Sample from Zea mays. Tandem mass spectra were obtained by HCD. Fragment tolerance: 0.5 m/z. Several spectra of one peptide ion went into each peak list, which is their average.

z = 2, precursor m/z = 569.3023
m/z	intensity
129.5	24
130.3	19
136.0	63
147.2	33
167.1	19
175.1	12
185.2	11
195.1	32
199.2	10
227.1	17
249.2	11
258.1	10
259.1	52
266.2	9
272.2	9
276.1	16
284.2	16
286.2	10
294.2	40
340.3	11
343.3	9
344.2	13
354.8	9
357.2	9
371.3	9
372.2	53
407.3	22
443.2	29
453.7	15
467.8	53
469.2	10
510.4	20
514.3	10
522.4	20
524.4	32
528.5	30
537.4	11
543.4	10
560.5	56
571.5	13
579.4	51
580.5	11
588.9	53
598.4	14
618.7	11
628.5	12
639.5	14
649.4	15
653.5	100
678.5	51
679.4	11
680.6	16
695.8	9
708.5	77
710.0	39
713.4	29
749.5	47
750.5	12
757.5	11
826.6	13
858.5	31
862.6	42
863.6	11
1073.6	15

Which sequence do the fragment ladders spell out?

Neutral precursor mass: 1136.590 Da, from m/z 569.3023 at charge 2+.

y series, read from the C-terminus, beginning at water plus a proton (19.018):
y1 147.2: +128.2 = K/Q
y2 294.2: +147.0 = F
y3 407.3: +113.1 = L/I
y4 522.4: +115.1 = D
y5 579.4: +57.0 = G
y6 678.5: +99.1 = V
y7 749.5: +71.0 = A
y8 862.6: +113.1 = L/I
What remains between the final y ion and the whole peptide (MH+)? 275.0 = tentatively F + K/Q, or K/Q + M(+15.99), order unknown

Sequence with mass gaps: [275.0 Da]LAVGDLF(K/Q). L is written for L/I.

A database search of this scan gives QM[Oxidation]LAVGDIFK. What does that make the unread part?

- QM[Oxidation]: calculated 275.094, observed 275.0
Whole peptide: calculated 1136.590 Da, measured 1136.590.

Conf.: very high
Assignments:
147.2  y1+
258.1  b2-H2O+
259.1  b2-NH3+
276.1  b2+
294.2  y2+
371.3  b3-H2O+
372.2  b3-NH3+
407.3  y3+
443.2  b4-NH3+
522.4  y4+
560.5  p-H2O++
579.4  y5+
580.5  y5+ M+1
598.4  b6-H2O+
678.5  y6+
679.4  y6+ M+1
713.4  b7-H2O+
749.5  y7+
750.5  y7+ M+1
826.6  b8-H2O+
862.6  y8+
863.6  y8+ M+1